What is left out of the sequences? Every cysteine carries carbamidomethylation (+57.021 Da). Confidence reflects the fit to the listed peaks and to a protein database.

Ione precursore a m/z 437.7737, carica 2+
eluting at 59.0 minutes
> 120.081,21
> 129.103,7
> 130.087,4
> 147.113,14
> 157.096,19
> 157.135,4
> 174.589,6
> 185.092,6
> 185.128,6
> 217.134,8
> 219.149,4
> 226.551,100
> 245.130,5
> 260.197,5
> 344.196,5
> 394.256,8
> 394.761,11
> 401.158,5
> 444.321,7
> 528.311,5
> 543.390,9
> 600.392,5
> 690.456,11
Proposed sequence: SPFVIAIK
Assignment confidence: 0.99
Modified residues: none; Elemental formula: C43H71N9O10; Theoretical neutral mass: 873.5324 Da; Precursor error: +0.5 ppm; Matched intensity: 42%; Backbone bonds with an ion: 6 of 7; Measured neutral mass: 873.533 Da; Order taken from the database: I5-A6
Ion assignments: imm(F) 120.081; y1-H2O 129.103; y1-NH3 130.087; y1 147.113; a2 157.096; b2 185.092; y2 260.197; internal PFV 344.196; y7^2 394.256; y4 444.321; y5 543.390; y6 690.456

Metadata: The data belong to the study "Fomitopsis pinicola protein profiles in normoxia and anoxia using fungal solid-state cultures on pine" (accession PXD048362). The sample was taken from Fomitopsis pinicola. Protease for the digest: trypsin. Recorded on Orbitrap Exploris 480.